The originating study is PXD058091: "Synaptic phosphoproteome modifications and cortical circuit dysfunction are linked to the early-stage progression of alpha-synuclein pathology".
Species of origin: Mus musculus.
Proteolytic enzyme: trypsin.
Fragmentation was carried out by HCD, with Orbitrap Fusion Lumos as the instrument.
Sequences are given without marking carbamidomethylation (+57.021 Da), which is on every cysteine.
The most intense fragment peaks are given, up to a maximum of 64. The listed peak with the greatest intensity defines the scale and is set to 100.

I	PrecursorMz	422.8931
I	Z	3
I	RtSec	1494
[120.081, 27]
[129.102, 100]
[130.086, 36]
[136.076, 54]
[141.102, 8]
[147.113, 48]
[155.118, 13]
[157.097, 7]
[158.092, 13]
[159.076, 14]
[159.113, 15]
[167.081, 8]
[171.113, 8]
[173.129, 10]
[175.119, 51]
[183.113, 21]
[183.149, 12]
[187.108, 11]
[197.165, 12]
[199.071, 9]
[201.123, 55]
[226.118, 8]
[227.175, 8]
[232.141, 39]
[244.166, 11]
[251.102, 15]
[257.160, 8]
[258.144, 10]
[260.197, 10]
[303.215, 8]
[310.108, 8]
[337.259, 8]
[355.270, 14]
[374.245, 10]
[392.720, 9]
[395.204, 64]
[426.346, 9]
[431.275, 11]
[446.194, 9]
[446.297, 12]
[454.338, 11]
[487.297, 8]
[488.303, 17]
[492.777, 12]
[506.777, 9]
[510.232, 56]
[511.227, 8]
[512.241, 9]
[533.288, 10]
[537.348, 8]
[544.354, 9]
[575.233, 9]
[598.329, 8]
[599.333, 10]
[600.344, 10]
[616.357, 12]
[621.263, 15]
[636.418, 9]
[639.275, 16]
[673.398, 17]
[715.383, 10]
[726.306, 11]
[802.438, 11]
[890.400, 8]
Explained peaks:
mz,ion
136.08,Y immonium
158.09,y1-NH3+
175.12,y1+
232.14,y2+
337.26,b3-H2O+
355.27,b3+
395.20,y3+
426.35,a4+
454.34,b4+
510.23,y4+
621.26,y5-H2O+
639.28,y5+
726.31,y6+
Best match: KLLVSSEDYGR
Conf.: 90%
PTMs: none | Theoretical neutral mass: 1265.6616 Da | Share of listed intensity explained: 33% | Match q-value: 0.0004 | Protein match: Spectrin alpha chain, non-erythrocytic 1 (Sptan1, P16546) | Location: 1784-1794 | Protein's organism: Mus musculus | Residues whose order the peaks leave open: K1-L3